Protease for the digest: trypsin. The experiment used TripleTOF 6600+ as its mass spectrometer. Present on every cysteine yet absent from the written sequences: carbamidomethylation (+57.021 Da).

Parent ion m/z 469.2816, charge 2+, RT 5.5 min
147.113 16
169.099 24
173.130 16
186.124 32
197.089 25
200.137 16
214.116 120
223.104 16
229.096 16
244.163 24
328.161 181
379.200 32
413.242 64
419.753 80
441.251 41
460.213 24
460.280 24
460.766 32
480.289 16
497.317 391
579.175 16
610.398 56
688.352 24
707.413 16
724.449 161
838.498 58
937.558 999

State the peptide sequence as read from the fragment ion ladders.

The precursor sits at m/z 469.2816 with charge 2+, so the neutral mass is 936.549 Da.

y series, read from the C-terminus, starting from water plus a proton (19.018):
y1 147.113: +128.095 = K
y2 244.163: +97.050 = P
y4 497.317: +253.154 = a gap consistent with P + R
y5 610.398: +113.081 = L/I
y6 724.449: +114.051 = N
y7 838.498: +114.049 = N
The gap from the last y ion to the whole peptide (MH+) is 99.06, which corresponds to V

b series, reading in from the N-terminus, initial value a proton (1.007):
b2 214.116: +213.109 = a gap consistent with G + R, or N + V
b3 328.161: +114.045 = N
b4 441.251: +113.090 = L/I

Sequence with mass gaps: VNNL[253.154]PK. L stands for leucine or isoleucine, which have the same mass.

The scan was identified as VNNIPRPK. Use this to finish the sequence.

- PR: calculated 253.154, observed 253.154
Whole peptide: calculated 936.550 Da, measured 936.549.

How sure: 99%
Ion assignments: 147.113 = y1 | 186.124 = a2 | 197.089 = b2-NH3 | 214.116 = b2 | 244.163 = y2 | 328.161 = b3 | 419.753 = y7++ | 441.251 = b4 | 460.280 = precursor-H2O++ | 460.766 = precursor-NH3++ | 480.289 = y4-NH3 | 497.317 = y4 | 610.398 = y5 | 707.413 = y6-NH3 | 724.449 = y6 | 838.498 = y7 | 937.558 = precursor